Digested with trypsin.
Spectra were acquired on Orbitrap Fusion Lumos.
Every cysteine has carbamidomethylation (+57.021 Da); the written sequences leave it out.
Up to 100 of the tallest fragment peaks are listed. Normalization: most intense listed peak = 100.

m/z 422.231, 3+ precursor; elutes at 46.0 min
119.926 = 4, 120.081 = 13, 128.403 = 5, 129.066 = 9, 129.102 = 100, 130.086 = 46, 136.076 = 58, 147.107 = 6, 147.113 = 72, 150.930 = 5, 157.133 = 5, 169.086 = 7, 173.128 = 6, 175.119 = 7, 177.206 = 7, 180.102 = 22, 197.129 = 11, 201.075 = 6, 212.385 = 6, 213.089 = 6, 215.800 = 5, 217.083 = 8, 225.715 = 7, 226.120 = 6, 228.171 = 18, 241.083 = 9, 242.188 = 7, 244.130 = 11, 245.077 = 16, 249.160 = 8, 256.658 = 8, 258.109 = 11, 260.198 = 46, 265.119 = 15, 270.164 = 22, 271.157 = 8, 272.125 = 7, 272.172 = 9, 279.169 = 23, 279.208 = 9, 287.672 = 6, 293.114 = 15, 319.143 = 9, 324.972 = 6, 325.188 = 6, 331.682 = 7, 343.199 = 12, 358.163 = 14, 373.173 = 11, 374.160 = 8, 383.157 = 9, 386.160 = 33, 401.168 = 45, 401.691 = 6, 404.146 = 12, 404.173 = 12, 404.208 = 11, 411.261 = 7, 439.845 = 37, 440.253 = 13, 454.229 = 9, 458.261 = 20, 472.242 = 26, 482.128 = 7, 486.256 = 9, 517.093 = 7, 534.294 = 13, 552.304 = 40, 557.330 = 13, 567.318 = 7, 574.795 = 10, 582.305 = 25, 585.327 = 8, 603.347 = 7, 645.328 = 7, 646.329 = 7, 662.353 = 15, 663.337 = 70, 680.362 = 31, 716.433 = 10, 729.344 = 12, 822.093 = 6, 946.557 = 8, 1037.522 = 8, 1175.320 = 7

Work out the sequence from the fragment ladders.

The neutral mass calculated from the precursor m/z 422.231 and charge 3+ is 1263.671 Da.

y series from the C-terminal end, starting value H2O + H+ (19.018):
y1 147.113: +128.095 = K
y2 260.198: +113.085 = L/I
y4 552.304: +292.106 = possibly E + Y (order not shown)
y5 680.362: +128.058 = Q
y 1037.522: +357.160 = an unassigned stretch
Beyond the last y ion, up to the whole peptide (MH+): 227.16 = possibly A + R, or K + V (order not shown)

From the N-terminus, the b series, with one proton (1.007) as its origin:
b2 228.171: +227.164 = possibly K + V (order not shown)
b3 343.199: +115.028 = D
b4 472.242: +129.043 = E
b5 585.327: +113.085 = L/I

So far the sequence reads [gap 227.164]DELQ[gap 292.106]LK, with masses in place of the unread parts. Each L may be isoleucine.

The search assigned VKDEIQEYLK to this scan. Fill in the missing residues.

Gap 227.164 -> VK (227.163)
Gap 292.106 -> EY (292.106)
Calculated mass 1263.671 Da; observed 1263.671 Da.

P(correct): 0.99
Fragment annotation: 129.102 is y1-H2O, 130.086 is y1-NH3, 136.076 is imm(Y), 147.113 is y1, 228.171 is b2, 242.188 is y2-H2O, 260.198 is y2, 325.188 is b3-H2O, 331.682 is y5-H2O²⁺, 343.199 is b3, 358.163 is int(DEI), 373.173 is int(KDE), 454.229 is b4-H2O, 472.242 is b4, 486.256 is int(KDEI), 534.294 is y4-H2O, 552.304 is y4, 557.330 is a5, 567.318 is b5-H2O, 574.795 is y9-NH3²⁺, 585.327 is b5, 662.353 is y5-H2O, 663.337 is y5-NH3, 680.362 is y5, 1037.522 is y8